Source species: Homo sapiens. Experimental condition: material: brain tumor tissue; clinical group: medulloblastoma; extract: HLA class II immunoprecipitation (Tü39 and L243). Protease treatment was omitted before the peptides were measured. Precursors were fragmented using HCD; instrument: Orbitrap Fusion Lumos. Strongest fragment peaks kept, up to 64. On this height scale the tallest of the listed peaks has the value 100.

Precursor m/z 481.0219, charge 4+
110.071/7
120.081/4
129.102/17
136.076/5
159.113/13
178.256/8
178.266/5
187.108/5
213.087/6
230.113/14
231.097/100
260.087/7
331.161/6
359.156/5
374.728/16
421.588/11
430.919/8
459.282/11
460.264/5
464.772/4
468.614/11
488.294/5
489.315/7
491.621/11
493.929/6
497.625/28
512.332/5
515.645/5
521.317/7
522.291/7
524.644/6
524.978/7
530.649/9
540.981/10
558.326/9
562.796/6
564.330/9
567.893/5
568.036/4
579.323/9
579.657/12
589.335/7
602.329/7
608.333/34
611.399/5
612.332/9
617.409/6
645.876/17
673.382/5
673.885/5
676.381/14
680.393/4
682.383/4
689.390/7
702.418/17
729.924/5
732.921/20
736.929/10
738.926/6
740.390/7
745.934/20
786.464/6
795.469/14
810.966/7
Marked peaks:
110.071: Imm-H
159.113: int SV-CO
187.108: int SV
213.087: y2-H2O+
231.097: y2+
430.919: b10+++
468.614: b11+++
497.625: b12+++
512.332: b4+
530.649: b13+++
562.796: y10++
564.330: b14+++
589.335: b9++
611.399: b5+
645.876: b10++
702.418: b11++
736.929: b12-H2O++
745.934: b12++
786.464: b13-H2O++
795.469: b13++
Best hit: NRIKVWKDHLISVTPD (confident, 99%)
Modifications: none
Calculated mass: 1920.0581 Da
Mass error: +0.2 ppm
Intensity explained: 45%
Bonds covered: 9 of 15
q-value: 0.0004
Protein's organism: Homo sapiens
Stretches of unproven order: N1-K4, K7-H9, P15-D16